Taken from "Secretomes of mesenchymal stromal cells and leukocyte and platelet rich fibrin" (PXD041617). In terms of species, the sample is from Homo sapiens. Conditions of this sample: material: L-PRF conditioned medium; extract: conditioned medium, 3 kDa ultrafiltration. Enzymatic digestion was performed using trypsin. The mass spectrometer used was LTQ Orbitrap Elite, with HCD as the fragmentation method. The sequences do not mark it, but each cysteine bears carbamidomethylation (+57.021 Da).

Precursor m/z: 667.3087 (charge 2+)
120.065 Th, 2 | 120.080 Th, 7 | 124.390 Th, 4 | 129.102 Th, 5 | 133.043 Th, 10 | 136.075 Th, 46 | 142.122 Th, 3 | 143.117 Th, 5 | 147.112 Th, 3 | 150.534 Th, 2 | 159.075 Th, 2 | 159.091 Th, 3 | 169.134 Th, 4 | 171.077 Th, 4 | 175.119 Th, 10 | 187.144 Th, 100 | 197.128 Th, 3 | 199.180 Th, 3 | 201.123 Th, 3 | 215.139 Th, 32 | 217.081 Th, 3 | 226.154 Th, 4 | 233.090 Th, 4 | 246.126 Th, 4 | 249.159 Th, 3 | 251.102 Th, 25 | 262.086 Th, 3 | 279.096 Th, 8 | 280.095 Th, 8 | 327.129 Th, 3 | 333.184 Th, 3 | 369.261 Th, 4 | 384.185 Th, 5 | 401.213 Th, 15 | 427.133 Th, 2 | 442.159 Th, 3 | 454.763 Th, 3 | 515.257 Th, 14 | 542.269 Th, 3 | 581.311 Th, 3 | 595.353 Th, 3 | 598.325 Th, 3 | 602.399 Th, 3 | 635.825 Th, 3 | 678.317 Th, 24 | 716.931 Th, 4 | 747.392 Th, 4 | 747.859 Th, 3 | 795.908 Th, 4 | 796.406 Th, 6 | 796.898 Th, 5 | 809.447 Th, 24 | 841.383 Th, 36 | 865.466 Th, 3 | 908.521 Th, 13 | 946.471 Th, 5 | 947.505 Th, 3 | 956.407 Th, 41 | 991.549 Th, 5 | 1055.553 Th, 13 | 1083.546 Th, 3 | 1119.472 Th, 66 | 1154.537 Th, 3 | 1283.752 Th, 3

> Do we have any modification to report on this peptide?
Modifications to report: none.

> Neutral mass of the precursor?
1332.603 Da, from (m/z − 1.00728) × 2.

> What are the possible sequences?
* TLYDYYNPER (confidence 0.99)

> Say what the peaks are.
175.12 is y1 | 401.21 is y3 | 515.26 is y4 | 678.32 is y5 | 841.38 is y6 | 956.41 is y7 | 1119.47 is y8 | 215.14 is b2 | 384.19 is y3-NH3 | 197.13 is b2-H2O | 187.14 is a2 | 251.10 is internal-YD-CO | 279.10 is internal-YD | 442.16 is internal-YDY | 136.08 is imm Y

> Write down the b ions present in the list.
b2.

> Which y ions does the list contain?
y1, y3, y4, y5, y6, y7 and y8.

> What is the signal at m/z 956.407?
The peak at m/z 956.407 is y7: the last 7 residues (DYYNPER), charge 1+.